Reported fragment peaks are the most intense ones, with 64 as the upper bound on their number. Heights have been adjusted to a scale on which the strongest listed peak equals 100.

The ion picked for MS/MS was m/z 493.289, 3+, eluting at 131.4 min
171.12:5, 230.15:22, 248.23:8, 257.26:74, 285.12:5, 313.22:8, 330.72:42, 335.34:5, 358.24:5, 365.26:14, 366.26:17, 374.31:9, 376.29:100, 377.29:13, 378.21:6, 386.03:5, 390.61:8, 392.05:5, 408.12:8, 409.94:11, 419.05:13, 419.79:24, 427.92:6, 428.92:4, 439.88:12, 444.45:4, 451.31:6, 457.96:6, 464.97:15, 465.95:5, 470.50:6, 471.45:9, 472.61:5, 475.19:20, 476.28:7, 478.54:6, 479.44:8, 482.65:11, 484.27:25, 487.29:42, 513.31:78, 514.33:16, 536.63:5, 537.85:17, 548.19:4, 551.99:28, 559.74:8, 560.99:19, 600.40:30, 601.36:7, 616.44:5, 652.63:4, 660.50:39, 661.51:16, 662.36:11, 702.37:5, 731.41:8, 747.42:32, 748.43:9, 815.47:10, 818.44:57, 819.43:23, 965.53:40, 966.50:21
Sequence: (tmt)-QELFAFHK(tmt)
Estimated confidence: confident, 99%
Calculated mass: 1476.8495 Da
Residues whose order the peaks leave open: none
Matched peaks:
- 257.26: y2^2+
- 330.72: y3^2+
- 365.26: b4-H2O^2+
- 366.26: y4^2+
- 374.31: b4^2+ or y7^3+
- 376.29: y1
- 377.29: y1 iso1
- 409.94: b5^2+
- 439.88: y5^2+
- 487.29: b2
- 513.31: y2
- 514.33: y2 iso1
- 551.99: b7^2+ or y7-H2O^2+
- 560.99: y7^2+
- 600.40: b3
- 601.36: b3 iso1
- 660.50: y3
- 661.51: y3 iso1
- 731.41: y4
- 747.42: b4
- 748.43: b4 iso1
- 818.44: b5
- 819.43: b5 iso1
- 965.53: b6
- 966.50: b6 iso1

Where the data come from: The sample was taken from Mus musculus. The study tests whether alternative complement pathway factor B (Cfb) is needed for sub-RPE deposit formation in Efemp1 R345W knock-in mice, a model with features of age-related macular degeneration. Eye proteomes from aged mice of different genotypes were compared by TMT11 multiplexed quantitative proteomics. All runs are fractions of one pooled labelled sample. Protease: trypsin. The fragmentation method was CID, and the measurements were made on Orbitrap Fusion Lumos. Low-resolution MS/MS; allow 0.5 m/z on fragment masses.